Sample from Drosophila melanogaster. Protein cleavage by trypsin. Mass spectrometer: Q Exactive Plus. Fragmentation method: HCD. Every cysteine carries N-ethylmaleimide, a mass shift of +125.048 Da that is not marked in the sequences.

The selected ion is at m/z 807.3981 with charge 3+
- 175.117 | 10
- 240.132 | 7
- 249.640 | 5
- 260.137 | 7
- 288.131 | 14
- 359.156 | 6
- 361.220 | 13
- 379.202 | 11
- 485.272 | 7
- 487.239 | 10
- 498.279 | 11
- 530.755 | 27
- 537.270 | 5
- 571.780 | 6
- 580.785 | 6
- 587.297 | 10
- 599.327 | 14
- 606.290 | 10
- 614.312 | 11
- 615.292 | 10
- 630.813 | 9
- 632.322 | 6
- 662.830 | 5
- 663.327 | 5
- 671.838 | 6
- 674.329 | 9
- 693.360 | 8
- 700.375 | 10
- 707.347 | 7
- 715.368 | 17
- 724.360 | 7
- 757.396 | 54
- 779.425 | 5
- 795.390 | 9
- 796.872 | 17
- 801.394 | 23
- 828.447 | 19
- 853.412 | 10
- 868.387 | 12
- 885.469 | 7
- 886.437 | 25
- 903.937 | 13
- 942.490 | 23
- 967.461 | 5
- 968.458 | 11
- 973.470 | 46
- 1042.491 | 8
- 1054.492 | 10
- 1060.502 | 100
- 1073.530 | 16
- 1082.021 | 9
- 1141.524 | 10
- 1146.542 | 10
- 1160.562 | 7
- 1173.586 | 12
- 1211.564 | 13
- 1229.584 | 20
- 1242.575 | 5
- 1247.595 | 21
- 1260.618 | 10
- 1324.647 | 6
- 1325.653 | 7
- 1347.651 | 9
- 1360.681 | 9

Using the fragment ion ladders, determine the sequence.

Precursor m/z 807.3981 at 3+ works out to 2419.172 Da neutral mass.

y series, reading in from the C-terminus, initial value water plus a proton (19.018):
y1 175.117: +156.099 = R
y3 361.220: +186.103 = a gap consistent with S + V
y4 498.279: +137.059 = H
y5 599.327: +101.048 = T
y6 700.375: +101.048 = T
y7 757.396: +57.021 = G
y8 886.437: +129.041 = E
y9 973.470: +87.033 = S
y10 1060.502: +87.032 = S
y11 1173.586: +113.084 = L/I
y12 1260.618: +87.032 = S
y13 1347.651: +87.033 = S
What is left from the last y ion to MH+: 1072.53 = residues left unassigned

b ladder as read from the N-terminus, with a proton (1.007) as the base:
b 485.272: +484.265 = residues left unassigned
b 614.312: +129.040 = E
b 715.368: +101.056 = T
b 828.447: +113.079 = L/I
b 885.469: +57.022 = G
b 942.490: +57.021 = G
b 1073.530: +131.040 = M
b 1160.562: +87.032 = S
b 1247.595: +87.033 = S
b 1360.681: +113.086 = L/I

These singly charged ions give only part of the sequence: [484.265 Da]ETLGGMSSLSSEGTTH[186.103 Da]R. L stands for leucine or isoleucine, which have the same mass.

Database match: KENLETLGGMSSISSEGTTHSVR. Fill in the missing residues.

The gap of 484.265 is KENL, calculated 484.265.
The gap of 186.103 is SV, calculated 186.100.
Calculated mass 2419.165 Da; observed 2419.172 Da.

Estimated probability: 99%
Ions assigned:
175.117 y1
361.220 y3
498.279 y4
249.640 y4++
599.327 y5
700.375 y6
757.396 y7
379.202 y7++
886.437 y8
973.470 y9
487.239 y9++
1060.502 y10
530.755 y10++
1173.586 y11
587.297 y11++
1260.618 y12
630.813 y12++
1347.651 y13
674.329 y13++
796.872 y16++
853.412 y17++
903.937 y18++
968.458 y19++
1082.021 y21++
1146.542 y22++
485.272 b4
614.312 b5
715.368 b6
828.447 b7
885.469 b8
942.490 b9
1073.530 b10
537.270 b10++
1160.562 b11
580.785 b11++
1247.595 b12
1360.681 b13
724.360 b14++
1042.491 y10-H2O
240.132 b2-H2O
571.780 b11-H2O++
1229.584 b12-H2O
615.292 b12-H2O++
671.838 b13-H2O++
801.394 precursor-H2O+++